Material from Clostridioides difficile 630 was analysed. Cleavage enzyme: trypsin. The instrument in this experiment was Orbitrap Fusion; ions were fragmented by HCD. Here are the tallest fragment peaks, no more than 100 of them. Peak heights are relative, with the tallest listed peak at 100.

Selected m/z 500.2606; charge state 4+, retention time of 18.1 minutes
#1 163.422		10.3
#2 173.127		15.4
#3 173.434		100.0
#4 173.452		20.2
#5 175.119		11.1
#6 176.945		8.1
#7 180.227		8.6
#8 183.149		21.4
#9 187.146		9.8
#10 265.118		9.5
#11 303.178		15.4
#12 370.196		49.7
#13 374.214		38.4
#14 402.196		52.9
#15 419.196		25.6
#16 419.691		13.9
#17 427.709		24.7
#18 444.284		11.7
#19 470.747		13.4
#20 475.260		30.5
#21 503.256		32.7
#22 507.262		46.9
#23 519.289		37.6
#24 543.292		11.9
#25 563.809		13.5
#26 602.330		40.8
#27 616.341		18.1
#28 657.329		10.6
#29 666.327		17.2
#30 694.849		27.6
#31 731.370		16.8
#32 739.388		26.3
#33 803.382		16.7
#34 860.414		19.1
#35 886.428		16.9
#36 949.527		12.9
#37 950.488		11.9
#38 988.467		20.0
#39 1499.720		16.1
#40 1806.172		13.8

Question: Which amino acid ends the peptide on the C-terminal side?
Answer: Arginine, symbol R.

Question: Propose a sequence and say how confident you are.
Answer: RKEENNTIPIHM[+15.9949]ATTAR
Posterior probability: 99%

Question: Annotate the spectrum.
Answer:
175.12: y1
519.29: y5
666.33: y6
803.38: y7
402.20: y7++
507.26: y9++
563.81: y10++
543.29: b4
657.33: b5
602.33: y6-CH4SO
739.39: y7-CH4SO
370.20: y7-CH4SO++
949.53: y9-CH4SO
427.71: b7-H2O++
731.37: b12-H2O++

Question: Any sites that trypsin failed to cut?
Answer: 2: after R1 and K2.

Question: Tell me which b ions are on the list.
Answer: b4 and b5.